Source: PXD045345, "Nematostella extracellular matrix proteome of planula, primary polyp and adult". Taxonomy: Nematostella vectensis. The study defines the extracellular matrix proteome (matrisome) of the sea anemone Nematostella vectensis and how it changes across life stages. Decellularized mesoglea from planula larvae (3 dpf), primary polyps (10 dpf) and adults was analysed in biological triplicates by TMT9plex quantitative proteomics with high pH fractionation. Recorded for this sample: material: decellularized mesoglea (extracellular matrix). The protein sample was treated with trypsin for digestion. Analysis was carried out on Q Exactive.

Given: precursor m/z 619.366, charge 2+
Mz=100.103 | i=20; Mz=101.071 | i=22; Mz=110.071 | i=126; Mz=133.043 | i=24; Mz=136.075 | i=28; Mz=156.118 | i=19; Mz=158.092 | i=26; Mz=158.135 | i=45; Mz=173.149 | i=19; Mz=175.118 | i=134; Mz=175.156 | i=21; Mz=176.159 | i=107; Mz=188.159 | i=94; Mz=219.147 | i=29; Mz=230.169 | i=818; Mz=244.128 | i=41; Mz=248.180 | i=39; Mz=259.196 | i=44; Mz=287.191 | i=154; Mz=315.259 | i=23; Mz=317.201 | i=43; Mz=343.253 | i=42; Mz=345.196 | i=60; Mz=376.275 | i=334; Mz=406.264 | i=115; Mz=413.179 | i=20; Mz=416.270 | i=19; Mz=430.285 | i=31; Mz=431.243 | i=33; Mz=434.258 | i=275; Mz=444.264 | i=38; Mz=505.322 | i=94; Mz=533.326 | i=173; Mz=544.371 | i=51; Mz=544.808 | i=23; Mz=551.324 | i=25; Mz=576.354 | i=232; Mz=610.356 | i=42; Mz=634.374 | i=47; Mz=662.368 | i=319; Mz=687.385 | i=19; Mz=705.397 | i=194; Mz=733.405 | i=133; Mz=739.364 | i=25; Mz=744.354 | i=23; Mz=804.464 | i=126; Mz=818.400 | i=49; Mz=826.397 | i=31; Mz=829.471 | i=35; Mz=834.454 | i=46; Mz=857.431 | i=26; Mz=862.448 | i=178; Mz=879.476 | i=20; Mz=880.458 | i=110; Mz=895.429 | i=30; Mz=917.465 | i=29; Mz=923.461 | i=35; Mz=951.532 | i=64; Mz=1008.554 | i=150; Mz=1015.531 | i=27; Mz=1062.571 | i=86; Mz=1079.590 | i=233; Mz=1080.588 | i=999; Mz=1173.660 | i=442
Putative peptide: [+229.1629]-GFVEAEK[+229.1629] 99%
Formula: C51[13C]8H94N10[15N]2O16
Calculated mass: 1236.7120 Da
Explained intensity: 48%
Bonds covered: 6 of 6
From protein: BRO1 domain-containing protein (NEMVEDRAFT_v1g181204, A7RRP2)
Protein positions: 307-313
Species: Nematostella vectensis
Measured neutral mass: 1236.717 Da
Interpreted peaks: 230.169 is intact tag, 259.196 is a1, 287.191 is b1, 376.275 is y1, 406.264 is a2, 434.258 is b2, 533.326 is b3, 576.354 is y3, 610.356 is p-18^2+, 634.374 is a4, 662.368 is b4, 687.385 is y4-18, 705.397 is y4, 733.405 is b5, 804.464 is y5, 834.454 is a6, 862.448 is b6, 951.532 is y6